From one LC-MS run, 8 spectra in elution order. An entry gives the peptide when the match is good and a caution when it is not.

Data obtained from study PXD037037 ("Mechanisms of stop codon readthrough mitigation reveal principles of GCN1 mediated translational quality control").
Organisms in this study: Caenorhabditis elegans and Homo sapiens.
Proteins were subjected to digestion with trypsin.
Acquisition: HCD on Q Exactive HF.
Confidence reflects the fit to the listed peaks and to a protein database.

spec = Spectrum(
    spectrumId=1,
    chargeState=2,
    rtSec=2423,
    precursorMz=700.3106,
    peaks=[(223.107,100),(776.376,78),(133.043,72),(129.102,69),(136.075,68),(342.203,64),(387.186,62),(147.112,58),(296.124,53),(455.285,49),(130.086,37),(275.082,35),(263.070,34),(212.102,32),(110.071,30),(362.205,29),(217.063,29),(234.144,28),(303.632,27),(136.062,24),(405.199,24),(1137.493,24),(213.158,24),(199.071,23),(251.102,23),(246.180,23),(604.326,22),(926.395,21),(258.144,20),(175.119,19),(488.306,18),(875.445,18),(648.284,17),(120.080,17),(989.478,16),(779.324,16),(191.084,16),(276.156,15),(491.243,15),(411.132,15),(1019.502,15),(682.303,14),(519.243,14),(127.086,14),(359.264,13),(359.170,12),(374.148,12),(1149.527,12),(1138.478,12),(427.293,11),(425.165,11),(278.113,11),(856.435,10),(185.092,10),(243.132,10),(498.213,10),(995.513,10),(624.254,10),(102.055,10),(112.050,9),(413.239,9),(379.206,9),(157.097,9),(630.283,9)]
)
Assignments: 147.112 (y1), 234.144 (y2), 362.205 (y4), 491.243 (y5), 604.326 (y6), 776.376 (y8), 875.445 (y9), 989.478 (y10), 1149.527 (y11), 251.102 (b2), 411.132 (b3), 129.102 (y1-H2O), 130.086 (y1-NH3), 648.284 (y12-NH3(2+)), 223.107 (a2), 374.148 (int C(+57.02)NV), 102.055 (immonium E), 133.043 (immonium C(cam)), 136.075 (immonium Y)
Peptide call: SYC(+57.02)NVGDIEGASK
How sure: secure
Modified residues: carbamidomethylation on C3
Measured neutral mass: 1398.607 Da

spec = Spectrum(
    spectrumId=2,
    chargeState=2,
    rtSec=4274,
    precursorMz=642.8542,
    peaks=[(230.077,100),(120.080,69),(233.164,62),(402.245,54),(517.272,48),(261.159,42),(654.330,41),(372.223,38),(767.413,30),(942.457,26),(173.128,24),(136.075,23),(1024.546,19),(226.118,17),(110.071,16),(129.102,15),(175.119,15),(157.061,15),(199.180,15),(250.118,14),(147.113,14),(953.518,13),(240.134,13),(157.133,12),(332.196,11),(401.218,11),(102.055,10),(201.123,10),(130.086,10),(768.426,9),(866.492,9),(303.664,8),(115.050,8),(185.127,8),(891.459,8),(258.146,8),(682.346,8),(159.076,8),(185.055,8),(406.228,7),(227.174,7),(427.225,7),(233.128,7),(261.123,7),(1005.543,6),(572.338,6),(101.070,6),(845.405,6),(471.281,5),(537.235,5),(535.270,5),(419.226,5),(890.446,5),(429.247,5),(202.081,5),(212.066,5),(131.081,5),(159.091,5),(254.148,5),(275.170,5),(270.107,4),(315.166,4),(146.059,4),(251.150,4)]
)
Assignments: 175.119 (y1), 402.245 (y4), 517.272 (y5), 654.330 (y6), 767.413 (y7), 953.518 (y9), 1024.546 (y10), 261.159 (b2), 332.196 (b3), 419.226 (b4), 401.218 (b4-H2O), 233.164 (a2), 131.081 (int AS-CO), 157.133 (int LA-CO), 159.076 (int AS), 185.127 (int LA), 240.134 (int ASV-H2O), 251.150 (int LH), 258.146 (int ASV), 110.071 (immonium H), 120.080 (immonium F)
Peptide call: FLASVLHN(+0.98)GLGR
How sure: secure
Modified residues: deamidation on N8
Measured neutral mass: 1283.694 Da

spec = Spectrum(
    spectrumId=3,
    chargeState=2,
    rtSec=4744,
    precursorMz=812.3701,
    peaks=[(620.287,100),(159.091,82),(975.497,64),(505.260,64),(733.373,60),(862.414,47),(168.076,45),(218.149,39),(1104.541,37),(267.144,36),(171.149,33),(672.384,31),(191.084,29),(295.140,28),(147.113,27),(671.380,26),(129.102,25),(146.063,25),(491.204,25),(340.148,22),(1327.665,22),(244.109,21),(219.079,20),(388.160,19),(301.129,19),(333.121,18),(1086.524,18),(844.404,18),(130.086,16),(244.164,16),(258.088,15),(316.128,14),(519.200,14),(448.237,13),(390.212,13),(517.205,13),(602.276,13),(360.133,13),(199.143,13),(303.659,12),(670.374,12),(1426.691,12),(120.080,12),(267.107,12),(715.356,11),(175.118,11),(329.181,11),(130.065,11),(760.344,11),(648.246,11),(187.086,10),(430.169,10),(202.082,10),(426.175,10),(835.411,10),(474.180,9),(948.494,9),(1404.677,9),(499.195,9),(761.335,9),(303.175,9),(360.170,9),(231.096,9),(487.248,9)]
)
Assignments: none made
Peptide call: none found
Measured neutral mass: 1622.726 Da

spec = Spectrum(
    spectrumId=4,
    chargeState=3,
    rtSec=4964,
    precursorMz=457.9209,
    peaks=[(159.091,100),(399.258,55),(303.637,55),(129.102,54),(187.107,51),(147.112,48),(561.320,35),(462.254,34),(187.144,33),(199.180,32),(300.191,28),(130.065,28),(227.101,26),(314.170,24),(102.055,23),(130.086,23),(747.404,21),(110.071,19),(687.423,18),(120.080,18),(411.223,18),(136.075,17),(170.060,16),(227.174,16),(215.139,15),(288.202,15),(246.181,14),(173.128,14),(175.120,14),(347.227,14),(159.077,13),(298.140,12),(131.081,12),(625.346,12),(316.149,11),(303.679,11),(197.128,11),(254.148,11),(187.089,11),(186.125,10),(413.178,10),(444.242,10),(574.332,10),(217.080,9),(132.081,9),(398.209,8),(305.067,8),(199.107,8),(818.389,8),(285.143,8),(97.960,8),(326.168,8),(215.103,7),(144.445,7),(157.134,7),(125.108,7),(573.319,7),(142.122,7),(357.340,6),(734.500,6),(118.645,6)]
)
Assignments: 147.112 (y1), 246.181 (y2), 347.227 (y3), 462.254 (y4), 561.320 (y5), 747.404 (y6), 300.191 (b2), 399.258 (b3), 625.346 (b5), 129.102 (y1-H2O), 130.086 (y1-NH3), 444.242 (y4-H2O), 298.140 (int VDT-H2O), 316.149 (int VDT), 326.168 (int VPE), 413.178 (int PEW), 102.055 (immonium E), 159.091 (immonium W)
Peptide call: LK(+58.01)VPEWVDTVK
How sure: favoured
Measured neutral mass: 1370.741 Da

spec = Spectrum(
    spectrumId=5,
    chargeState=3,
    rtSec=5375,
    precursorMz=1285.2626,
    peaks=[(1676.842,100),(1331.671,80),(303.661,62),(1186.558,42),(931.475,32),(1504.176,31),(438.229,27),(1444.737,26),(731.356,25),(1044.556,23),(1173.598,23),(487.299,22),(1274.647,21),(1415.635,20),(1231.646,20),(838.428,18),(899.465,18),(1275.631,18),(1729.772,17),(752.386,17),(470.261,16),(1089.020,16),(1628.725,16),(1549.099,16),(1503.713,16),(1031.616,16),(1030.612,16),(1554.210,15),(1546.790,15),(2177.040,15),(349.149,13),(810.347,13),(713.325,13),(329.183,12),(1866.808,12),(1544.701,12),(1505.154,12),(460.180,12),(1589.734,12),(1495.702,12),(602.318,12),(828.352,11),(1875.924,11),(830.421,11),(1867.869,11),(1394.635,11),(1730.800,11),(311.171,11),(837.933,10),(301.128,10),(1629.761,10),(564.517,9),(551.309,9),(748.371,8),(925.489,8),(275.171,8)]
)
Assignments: 487.299 (y4), 602.318 (y5), 301.128 (b2), 899.465 (b7), 1495.702 (b12), 748.371 (b12(2+)), 1544.701 (b27(2+)), 470.261 (y4-NH3), 2177.040 (y20-H2O), 1089.020 (y20-H2O(2+))
Peptide call: HYLQPLFLGHC(+57.02)EYTSDTWGVSPEGAEIYN(+0.98)QIAR isolated at M+1
How sure: uncertain
Measured neutral mass: 3852.766 Da (M+1 peak)

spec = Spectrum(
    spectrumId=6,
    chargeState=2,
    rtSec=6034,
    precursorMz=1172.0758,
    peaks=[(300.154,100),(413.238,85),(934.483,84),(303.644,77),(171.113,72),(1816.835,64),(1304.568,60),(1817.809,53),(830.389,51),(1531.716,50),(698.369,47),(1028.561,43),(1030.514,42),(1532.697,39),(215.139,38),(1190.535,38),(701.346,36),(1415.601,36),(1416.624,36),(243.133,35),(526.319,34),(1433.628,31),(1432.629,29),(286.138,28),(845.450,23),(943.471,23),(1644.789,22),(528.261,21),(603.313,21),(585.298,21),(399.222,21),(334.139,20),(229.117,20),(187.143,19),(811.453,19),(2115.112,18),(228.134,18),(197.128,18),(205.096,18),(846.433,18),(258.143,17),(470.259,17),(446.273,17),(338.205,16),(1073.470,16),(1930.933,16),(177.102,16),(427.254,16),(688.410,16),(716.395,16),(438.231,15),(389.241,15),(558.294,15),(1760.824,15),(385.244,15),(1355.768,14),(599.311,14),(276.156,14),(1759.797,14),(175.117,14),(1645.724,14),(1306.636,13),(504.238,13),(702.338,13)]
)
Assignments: 276.156 (y2), 389.241 (y3), 1433.628 (y12), 1532.697 (y13), 1760.824 (y15), 1817.809 (y16), 1930.933 (y17), 171.113 (b2), 300.154 (b3), 413.238 (b4), 526.319 (b5), 698.369 (b7), 811.453 (b8), 258.143 (y2-H2O), 701.346 (y6-H2O), 702.338 (y6-NH3), 830.389 (y7-H2O), 943.471 (y8-H2O), 1030.514 (y9-H2O), 1190.535 (y10-H2O), 1415.601 (y12-H2O), 385.244 (a4), 215.139 (int EL-CO), 228.134 (int VQ), 229.117 (int VE), 243.133 (int EL), 286.138 (int LGD), 399.222 (int LLGD), 438.231 (int IVQN(-17.03))
Peptide call: AVELLGDIVQN(-17.03)C(+57.02)SLEDSQIEK
How sure: outside chance
Could also be: AVELLGDIVQNC(+57.02)SLEDSQ(-17.03)IEK - outside chance; AVELLGDIVQ(-17.03)NC(+57.02)SLEDSQIEK - outside chance
Positional isomers that this scan does not fully resolve.
Measured neutral mass: 2342.137 Da

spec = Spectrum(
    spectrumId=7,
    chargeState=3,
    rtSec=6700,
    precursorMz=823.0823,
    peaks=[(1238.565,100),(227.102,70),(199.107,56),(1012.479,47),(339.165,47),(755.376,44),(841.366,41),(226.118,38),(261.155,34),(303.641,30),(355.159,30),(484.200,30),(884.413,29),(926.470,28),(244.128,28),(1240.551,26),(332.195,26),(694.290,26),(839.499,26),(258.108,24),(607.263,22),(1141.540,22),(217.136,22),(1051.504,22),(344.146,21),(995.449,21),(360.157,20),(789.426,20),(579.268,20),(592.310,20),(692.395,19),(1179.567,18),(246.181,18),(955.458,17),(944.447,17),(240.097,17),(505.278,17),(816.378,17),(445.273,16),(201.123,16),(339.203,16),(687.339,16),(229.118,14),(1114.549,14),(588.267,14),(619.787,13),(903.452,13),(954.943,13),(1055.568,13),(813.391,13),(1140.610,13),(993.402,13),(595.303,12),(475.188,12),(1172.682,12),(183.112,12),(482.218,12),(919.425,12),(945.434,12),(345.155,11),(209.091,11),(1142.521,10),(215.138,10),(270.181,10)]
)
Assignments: 261.155 (y2), 332.195 (y3), 445.273 (y4), 789.426 (y7), 926.470 (y8), 1140.610 (y10), 229.118 (b2), 955.458 (b16(2+)), 244.128 (y2-NH3), 339.165 (b3-H2O), 607.263 (b5-H2O), 694.290 (b6-H2O), 841.366 (b7-H2O), 1051.504 (b9-H2O), 201.123 (a2), 360.157 (int Q(-17.03)FT), 482.218 (int LHC(+57.02)A)
Peptide call: EVQMHSFPLQ(-17.03)FTLHC(+57.02)ALLANK
How sure: outside chance
Measured neutral mass: 2466.225 Da

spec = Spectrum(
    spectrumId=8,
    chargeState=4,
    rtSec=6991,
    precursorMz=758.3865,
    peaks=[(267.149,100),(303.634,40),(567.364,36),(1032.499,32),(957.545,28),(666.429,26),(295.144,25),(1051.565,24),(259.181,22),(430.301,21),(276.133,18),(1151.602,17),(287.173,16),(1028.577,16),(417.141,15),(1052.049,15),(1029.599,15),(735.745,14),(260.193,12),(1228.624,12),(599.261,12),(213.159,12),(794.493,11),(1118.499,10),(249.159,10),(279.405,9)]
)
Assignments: 260.193 (y2), 430.301 (y4), 567.364 (y5), 666.429 (y6), 794.493 (y7), 957.545 (y8), 1028.577 (y9), 1051.565 (y18(2+)), 1151.602 (y20(2+)), 295.144 (b2), 267.149 (a2), 276.133 (int FQ)
Peptide call: FFQSAM(+15.99)SIC(+57.02)SSLRDLELAYQVHGLLK isolated at M+1
How sure: probable
Modified residues: oxidation on M6 and carbamidomethylation on C9
Measured neutral mass: 3029.517 Da (M+1 peak)